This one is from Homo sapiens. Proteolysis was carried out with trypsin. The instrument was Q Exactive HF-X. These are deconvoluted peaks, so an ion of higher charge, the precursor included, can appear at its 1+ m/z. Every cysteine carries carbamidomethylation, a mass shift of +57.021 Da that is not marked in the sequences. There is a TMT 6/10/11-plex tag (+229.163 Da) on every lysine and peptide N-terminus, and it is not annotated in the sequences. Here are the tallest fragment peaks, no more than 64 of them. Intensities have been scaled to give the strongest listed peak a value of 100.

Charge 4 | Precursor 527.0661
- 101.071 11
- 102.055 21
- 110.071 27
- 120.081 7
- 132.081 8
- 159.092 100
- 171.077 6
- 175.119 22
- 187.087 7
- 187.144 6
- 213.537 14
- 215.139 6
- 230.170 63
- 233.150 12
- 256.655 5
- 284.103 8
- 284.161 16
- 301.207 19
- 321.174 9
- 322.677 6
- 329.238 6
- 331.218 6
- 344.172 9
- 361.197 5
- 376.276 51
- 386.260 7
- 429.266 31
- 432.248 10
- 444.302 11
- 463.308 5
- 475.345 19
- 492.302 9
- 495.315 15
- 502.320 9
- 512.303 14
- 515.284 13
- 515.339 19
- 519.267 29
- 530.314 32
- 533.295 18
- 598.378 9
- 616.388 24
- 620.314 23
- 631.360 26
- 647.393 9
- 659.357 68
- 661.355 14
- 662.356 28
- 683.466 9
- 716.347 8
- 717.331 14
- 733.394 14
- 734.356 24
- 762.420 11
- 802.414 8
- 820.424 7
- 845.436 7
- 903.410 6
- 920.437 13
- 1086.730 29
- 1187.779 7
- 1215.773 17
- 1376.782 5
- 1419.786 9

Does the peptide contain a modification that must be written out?
Yes, it has deamidation on N9.

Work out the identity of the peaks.
y(1) +K = 376.28, y(2) +V = 475.35, y(4) +GD = 647.39, y(5) +N[+0.9840] = 762.42, y(8) +KEQ = 1376.78, b(1) +T = 331.22, b(2) +L = 444.30, b(3) +A = 515.34, b(4) +T = 616.39, b(6) +IK = 1086.73, b(7) +E = 1215.77, b(4)-H2O = 598.38, a(7) = 1187.78, Q immonium = 101.07, E immonium = 102.06, tag ion = 230.17

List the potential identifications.
TLATIKEQN[+0.9840]GDVK (confidence 0.98)